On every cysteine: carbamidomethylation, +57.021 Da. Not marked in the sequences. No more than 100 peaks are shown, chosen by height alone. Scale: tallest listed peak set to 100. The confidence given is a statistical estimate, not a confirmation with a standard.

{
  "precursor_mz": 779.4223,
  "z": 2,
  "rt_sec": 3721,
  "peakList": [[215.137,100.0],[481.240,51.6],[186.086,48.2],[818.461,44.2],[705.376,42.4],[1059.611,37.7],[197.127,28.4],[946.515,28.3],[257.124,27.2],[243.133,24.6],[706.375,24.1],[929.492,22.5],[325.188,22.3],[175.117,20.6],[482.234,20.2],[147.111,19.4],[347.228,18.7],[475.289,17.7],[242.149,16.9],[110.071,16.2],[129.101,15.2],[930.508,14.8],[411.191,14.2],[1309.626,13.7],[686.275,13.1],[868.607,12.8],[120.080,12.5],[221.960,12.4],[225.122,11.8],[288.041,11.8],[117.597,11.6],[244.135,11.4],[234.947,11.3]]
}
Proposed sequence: EIANALQITEQTVK
Chance of being right: 0.99
Formula: C67H116N18O24
Monoisotopic mass: 1556.8410 Da
Backbone bonds with an ion: 8 of 13
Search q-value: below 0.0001
Protein: HTH luxR-type domain-containing protein (NITMOv2_3419, A0A0K2GFT1)
Protein positions: 164-177
Observed mass: 1556.830 Da
Fragment annotation: 129.101 y1-18; 147.111 y1; 186.086 int. AN; 215.137 a2; 225.122 b2-18; 242.149 int. LQ; 243.133 b2; 257.124 int. ANA; 347.228 y3; 411.191 b4-17; 475.289 y4; 481.240 b5-18; 705.376 y6; 706.375 y6 iso1; 818.461 y7; 929.492 y8-17; 946.515 y8; 1059.611 y9

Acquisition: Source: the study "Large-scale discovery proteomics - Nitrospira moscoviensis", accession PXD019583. The sample derives from Nitrospira moscoviensis. Experimental condition: run type: fraction series; strain: M-1; genome: NZ_CP011801.1; material: cells; medium: NOB mineral salts medium with nitrite; setting: membrane bioreactor, steady state; extract: soluble protein fraction, high pH reversed-phase fractionated; fraction: high pH fraction 8. Enzymatic digestion was performed using trypsin. Analysis was carried out on Q Exactive.